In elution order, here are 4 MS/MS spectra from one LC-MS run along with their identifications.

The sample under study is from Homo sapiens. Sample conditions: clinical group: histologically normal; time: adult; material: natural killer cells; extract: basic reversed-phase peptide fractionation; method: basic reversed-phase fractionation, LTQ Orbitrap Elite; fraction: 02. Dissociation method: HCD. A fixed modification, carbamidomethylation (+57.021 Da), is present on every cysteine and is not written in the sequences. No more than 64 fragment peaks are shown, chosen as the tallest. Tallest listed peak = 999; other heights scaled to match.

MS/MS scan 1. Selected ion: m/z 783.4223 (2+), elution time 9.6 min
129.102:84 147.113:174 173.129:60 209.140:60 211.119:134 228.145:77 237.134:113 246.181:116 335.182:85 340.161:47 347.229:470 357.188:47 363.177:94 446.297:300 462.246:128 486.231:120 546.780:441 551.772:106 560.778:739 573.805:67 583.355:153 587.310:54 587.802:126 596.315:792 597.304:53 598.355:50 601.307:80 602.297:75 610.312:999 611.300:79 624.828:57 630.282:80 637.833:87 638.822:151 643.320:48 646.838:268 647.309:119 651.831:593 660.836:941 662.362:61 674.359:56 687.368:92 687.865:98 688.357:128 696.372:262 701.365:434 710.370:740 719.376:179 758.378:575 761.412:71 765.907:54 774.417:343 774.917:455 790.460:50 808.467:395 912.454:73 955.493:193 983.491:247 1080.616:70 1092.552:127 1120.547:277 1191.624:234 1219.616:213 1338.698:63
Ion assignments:
| m/z | ion |
|---|---|
| 147.113 | y1 +K |
| 246.181 | y2 +V |
| 347.229 | y3 +T |
| 446.297 | y4 +V |
| 583.355 | y5 +H |
| 808.467 | y8 +PGA |
| 1080.616 | y11 +SGK |
| 1338.698 | y13 +EE |
| 228.145 | b2 +AR |
| 357.188 | b3 +E |
| 486.231 | b4 +E |
| 630.282 | b6 +SG |
| 758.378 | b7 +K |
| 912.454 | b9 +PG |
| 983.491 | b10 +A |
| 1120.547 | b11 +H |
| 560.778 | b11 2+ |
| 1219.616 | b12 +V |
| 610.312 | b12 2+ |
| 660.836 | b13 2+ +T |
| 710.370 | b14 2+ +V |
| 129.102 | y1-H2O |
| 790.460 | y8-H2O |
| 211.119 | b2-NH3 |
| 340.161 | b3-NH3 |
| 551.772 | b11-H2O 2+ |
| 601.307 | b12-H2O 2+ |
| 651.831 | b13-H2O 2+ |
| 701.365 | b14-H2O 2+ |
| 955.493 | a10 |
| 1092.552 | a11 |
| 1191.624 | a12 |
| 774.417 | precursor-H2O 2+ |
| 209.140 | internal HV-CO |
| 237.134 | internal HV |
| 363.177 | internal PGAH |
| 462.246 | internal PGAHV |
| 774.917 | precursor-H2O 2+ 13C |
Candidates, best first:
* AREESGKPGAHVTVK [very strong]
Precursor error: -1.3 ppm; Cleavages seen: 11 of 14; From protein: Heterogeneous nuclear ribonucleoproteins A2/B1 (HNRNPA2B1, P22626); Position in protein: 98-112; Stretches of unproven order: A1-R2, S5-G6, P8-G9

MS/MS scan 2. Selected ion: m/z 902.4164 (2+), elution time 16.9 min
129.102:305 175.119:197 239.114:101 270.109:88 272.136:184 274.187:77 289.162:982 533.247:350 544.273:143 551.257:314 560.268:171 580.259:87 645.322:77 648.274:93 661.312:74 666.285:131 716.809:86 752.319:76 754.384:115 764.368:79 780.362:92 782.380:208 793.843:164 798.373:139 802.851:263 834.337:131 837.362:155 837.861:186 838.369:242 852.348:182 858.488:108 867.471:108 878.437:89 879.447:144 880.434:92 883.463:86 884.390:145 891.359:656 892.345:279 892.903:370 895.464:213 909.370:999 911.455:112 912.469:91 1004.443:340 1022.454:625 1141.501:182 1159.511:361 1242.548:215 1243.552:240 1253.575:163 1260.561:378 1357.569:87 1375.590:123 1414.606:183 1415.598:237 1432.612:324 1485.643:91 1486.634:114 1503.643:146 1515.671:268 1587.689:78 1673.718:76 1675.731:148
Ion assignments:
| m/z | ion |
|---|---|
| 175.119 | y1 +R |
| 289.162 | y2 +N |
| 551.257 | y4 +FD |
| 666.285 | y5 +D |
| 852.348 | y7 +GE |
| 909.370 | y8 +G |
| 1022.454 | y9 +L |
| 1159.511 | y10 +H |
| 580.259 | y10 2+ |
| 1260.561 | y11 +T |
| 1375.590 | y12 +D |
| 1432.612 | y13 +G |
| 716.809 | y13 2+ |
| 1503.643 | y14 +A |
| 802.851 | y15 2+ +T |
| 1675.731 | y16 +A |
| 838.369 | y16 2+ |
| 544.273 | b6 |
| 645.322 | b7 +T |
| 782.380 | b8 +H |
| 895.464 | b9 +L |
| 1253.575 | b13 |
| 1515.671 | b15 +FD |
| 272.136 | y2-NH3 |
| 533.247 | y4-H2O |
| 648.274 | y5-H2O |
| 834.337 | y7-H2O |
| 891.359 | y8-H2O |
| 892.345 | y8-NH3 |
| 1004.443 | y9-H2O |
| 1141.501 | y10-H2O |
| 1242.548 | y11-H2O |
| 1357.569 | y12-H2O |
| 1414.606 | y13-H2O |
| 1485.643 | y14-H2O |
| 793.843 | y15-H2O 2+ |
| 764.368 | b8-H2O |
| 878.437 | b9-NH3 |
| 754.384 | a8 |
| 867.471 | a9 |
| 239.114 | internal TH |
| 1243.552 | y11-H2O 13C |
| 1415.598 | y13-H2O 13C |
| 1486.634 | y14-H2O 13C |
Candidates, best first:
* KATAGDTHLGGEDFDNR [very strong]
Precursor error: -0.1 ppm; Cleavages seen: 14 of 16; Stretches of unproven order: G11-E12, F14-D15

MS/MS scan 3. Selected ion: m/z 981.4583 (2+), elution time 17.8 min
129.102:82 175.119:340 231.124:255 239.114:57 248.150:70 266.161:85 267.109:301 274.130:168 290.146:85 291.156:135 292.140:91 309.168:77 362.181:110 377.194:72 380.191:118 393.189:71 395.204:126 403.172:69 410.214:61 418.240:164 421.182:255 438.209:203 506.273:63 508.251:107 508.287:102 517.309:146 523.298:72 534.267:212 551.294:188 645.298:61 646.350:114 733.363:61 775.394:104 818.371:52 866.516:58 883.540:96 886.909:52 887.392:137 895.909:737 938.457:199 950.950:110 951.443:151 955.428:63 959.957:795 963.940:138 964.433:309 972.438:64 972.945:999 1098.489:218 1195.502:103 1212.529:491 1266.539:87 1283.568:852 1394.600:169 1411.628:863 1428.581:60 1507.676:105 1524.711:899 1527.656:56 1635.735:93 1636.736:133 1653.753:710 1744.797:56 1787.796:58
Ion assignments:
| m/z | ion |
|---|---|
| 175.119 | y1 +R |
| 290.146 | y2 +D |
| 418.240 | y3 +K |
| 517.309 | y4 +V |
| 646.350 | y5 +E |
| 775.394 | y6 +E |
| 938.457 | y7 +Y |
| 1098.489 | y8 +C |
| 1212.529 | y9 +N |
| 1283.568 | y10 +A |
| 1411.628 | y11 +Q |
| 1524.711 | y12 +L |
| 1653.753 | y13 +E |
| 895.909 | y14 2+ +H |
| 309.168 | b2 +[Carbamyl]-KH |
| 438.209 | b3 +E |
| 551.294 | b4 +L |
| 1787.796 | b14 |
| 1195.502 | y9-NH3 |
| 1266.539 | y10-NH3 |
| 1394.600 | y11-NH3 |
| 1507.676 | y12-NH3 |
| 1635.735 | y13-H2O |
| 1636.736 | y13-NH3 |
| 818.371 | y13-H2O 2+ |
| 886.909 | y14-H2O 2+ |
| 887.392 | y14-NH3 2+ |
| 291.156 | b2-H2O |
| 292.140 | b2-NH3 |
| 421.182 | b3-NH3 |
| 534.267 | b4-NH3 |
| 733.363 | b6-NH3 |
| 1428.581 | b11-NH3 |
| 1527.656 | b12-NH3 |
| 410.214 | a3 |
| 523.298 | a4 |
| 972.945 | precursor-NH3 2+ |
| 239.114 | internal HE-CO |
| 267.109 | internal HE |
| 362.181 | internal HEL-H2O |
| 380.191 | internal HEL |
| 508.251 | internal HELQ |
Candidates, best first:
* [Carbamyl]-KHELQANCYEEVKDR [very strong]
Precursor error: -2.1 ppm; Cleavages seen: 14 of 14; From protein: Cofilin-1 (CFL1, P23528); Position in protein: 132-146; Stretches of unproven order: none

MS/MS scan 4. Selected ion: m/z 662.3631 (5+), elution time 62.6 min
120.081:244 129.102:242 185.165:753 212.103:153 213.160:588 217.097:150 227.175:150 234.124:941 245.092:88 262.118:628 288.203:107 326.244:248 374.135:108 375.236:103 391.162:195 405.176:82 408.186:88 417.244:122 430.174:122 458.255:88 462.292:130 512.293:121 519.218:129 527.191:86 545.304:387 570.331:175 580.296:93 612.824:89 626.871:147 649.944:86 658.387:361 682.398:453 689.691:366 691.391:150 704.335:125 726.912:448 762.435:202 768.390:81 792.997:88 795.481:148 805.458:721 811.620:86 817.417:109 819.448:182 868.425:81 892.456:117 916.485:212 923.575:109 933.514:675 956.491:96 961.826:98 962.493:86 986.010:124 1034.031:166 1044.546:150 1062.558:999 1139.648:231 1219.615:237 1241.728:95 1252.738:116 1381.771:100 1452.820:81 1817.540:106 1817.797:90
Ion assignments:
| m/z | ion |
|---|---|
| 288.203 | y2 +LR |
| 375.236 | y3 +S |
| 512.293 | y4 +H |
| 682.398 | y6 +GL |
| 795.481 | y7 +L |
| 923.575 | y8 +K |
| 462.292 | y8 2+ |
| 1139.648 | y10 +TD |
| 570.331 | y10 2+ |
| 1252.738 | y11 +I |
| 626.871 | y11 2+ |
| 1381.771 | y12 +E |
| 691.391 | y12 2+ |
| 819.448 | y15 2+ +NAA |
| 1034.031 | y19 2+ |
| 689.691 | y19 3+ |
| 961.826 | y26 3+ |
| 213.160 | b2 +VL |
| 326.244 | b3 +L |
| 1241.728 | b11 |
| 1452.820 | b13 +PN |
| 726.912 | b13 2+ |
| 762.435 | b14 2+ +A |
| 185.165 | a2 |
| 430.174 | internal PNAM[Oxidation] |
| 120.081 | imm. F |
Candidates, best first:
* VLLVFANKQDLPNAM[Oxidation]NAAEITDKLGLHSLR [very strong]
Precursor error: +1.0 ppm; Cleavages seen: 16 of 29; Stretches of unproven order: V1-L2, F5-L11, P12-N13, N16-A18, T21-D22, G25-L26, L29-R30